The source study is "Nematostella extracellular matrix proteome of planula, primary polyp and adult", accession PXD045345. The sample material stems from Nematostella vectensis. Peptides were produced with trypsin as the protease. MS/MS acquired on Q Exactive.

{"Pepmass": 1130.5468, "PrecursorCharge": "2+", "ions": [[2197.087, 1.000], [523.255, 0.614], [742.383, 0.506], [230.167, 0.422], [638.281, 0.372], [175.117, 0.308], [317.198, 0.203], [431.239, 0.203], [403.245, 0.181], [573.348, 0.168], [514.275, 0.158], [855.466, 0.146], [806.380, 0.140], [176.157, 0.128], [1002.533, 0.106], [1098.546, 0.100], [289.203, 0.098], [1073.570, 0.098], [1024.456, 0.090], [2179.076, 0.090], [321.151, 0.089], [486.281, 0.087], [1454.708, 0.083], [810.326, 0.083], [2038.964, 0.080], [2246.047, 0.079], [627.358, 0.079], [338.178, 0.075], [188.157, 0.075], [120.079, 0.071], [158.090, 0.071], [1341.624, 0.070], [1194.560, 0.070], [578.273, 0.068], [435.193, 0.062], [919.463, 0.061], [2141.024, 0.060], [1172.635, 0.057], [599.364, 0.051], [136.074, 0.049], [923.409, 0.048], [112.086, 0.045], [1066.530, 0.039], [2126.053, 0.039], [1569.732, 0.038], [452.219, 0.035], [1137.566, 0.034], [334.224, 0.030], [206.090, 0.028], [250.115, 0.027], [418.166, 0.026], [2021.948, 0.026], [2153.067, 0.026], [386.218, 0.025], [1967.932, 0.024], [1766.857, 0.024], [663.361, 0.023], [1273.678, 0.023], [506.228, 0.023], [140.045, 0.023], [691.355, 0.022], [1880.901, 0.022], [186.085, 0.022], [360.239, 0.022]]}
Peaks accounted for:
175.12,y1 +R
338.18,y2 +Y
452.22,y3 +N
523.26,y4 +A
638.28,y5 +D
810.33,y7 +GD
923.41,y8 +I
1024.46,y9 +T
1194.56,y11 +AV
1341.62,y12 +F
1454.71,y13 +I
1569.73,y14 +D
317.20,b1 +[TMT6plex]-S
431.24,b2 +N
578.27,b3 +M[Oxidation]
691.36,b4 +I
806.38,b5 +D
919.46,b6 +I
1066.53,b7 +F
1137.57,b8 +A
158.09,y1-NH3
321.15,y2-NH3
435.19,y3-NH3
506.23,y4-NH3
514.28,b3-CH4SO
627.36,b4-CH4SO
742.38,b5-CH4SO
855.47,b6-CH4SO
1002.53,b7-CH4SO
1073.57,b8-CH4SO
1172.64,b9-CH4SO
1273.68,b10-CH4SO
289.20,a1
403.25,a2
663.36,a4
1098.55,precursor-CH4SO^2
186.09,int(AN)
112.09,imm(R-NH3)
120.08,imm(F)
136.07,imm(Y)
230.17,cleaved tag
Top candidate: [TMT6plex]-SNM[Oxidation]IDIFAVTIGDDANYR
Confidence in the match: probable, 90%
PTMs: a TMT 6/10/11-plex tag on the N-terminus and oxidation on M3; Molecular formula: C95[13C]4H155N24[15N]O33S; Monoisotopic mass: 2259.1044 Da; Mass error: -11.2 ppm; Backbone bonds with an ion: 16 of 17; Protein's organism: Nematostella vectensis; Residues whose order the peaks leave open: G12-D13